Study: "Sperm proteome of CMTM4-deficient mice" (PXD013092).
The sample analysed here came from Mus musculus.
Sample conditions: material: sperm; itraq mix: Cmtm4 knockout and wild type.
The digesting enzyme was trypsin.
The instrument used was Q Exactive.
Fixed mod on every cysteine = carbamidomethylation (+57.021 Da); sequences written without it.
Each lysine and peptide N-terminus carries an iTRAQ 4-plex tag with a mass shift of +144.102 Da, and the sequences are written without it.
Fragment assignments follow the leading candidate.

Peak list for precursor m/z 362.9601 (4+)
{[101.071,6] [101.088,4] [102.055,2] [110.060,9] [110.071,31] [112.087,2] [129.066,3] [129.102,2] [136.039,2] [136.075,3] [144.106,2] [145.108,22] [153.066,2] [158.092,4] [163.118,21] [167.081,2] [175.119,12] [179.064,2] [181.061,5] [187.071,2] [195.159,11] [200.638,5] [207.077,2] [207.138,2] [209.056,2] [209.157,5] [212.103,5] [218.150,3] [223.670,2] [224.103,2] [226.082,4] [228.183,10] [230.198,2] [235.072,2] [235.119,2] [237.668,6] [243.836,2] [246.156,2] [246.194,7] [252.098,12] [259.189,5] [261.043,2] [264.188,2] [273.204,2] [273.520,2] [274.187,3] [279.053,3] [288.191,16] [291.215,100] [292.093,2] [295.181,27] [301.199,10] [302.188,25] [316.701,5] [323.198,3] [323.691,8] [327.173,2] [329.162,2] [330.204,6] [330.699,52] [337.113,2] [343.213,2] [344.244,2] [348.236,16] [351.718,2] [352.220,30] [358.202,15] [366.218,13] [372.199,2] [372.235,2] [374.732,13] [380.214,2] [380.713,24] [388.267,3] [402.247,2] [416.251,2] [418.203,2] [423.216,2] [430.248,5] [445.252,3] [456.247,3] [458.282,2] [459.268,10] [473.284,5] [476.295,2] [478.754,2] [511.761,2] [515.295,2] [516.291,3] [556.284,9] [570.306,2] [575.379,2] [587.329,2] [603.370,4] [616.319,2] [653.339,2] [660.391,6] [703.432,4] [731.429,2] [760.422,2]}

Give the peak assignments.
Imm-Q = 101.071, Imm-E = 102.055, tag ion = 145.108, b1²⁺ = 209.157, b2²⁺ = 237.668, y1-H2O = 273.204, y1-NH3 = 274.187, y1 = 291.215, b3²⁺ = 302.188, b4²⁺ = 330.699, y2 = 348.236, b5²⁺ = 366.218, b6²⁺ = 430.248, y3-H2O = 458.282, y3-NH3 = 459.268, y3 = 476.295, b7-NH3²⁺ = 478.754, a3 = 575.379, b3 = 603.370, b4 = 660.391, a5 = 703.432, b5 = 731.429

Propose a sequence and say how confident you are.
KGEGAQNQGK
Estimated confidence: almost certain

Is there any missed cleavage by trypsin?
Uncut after K1; total 1.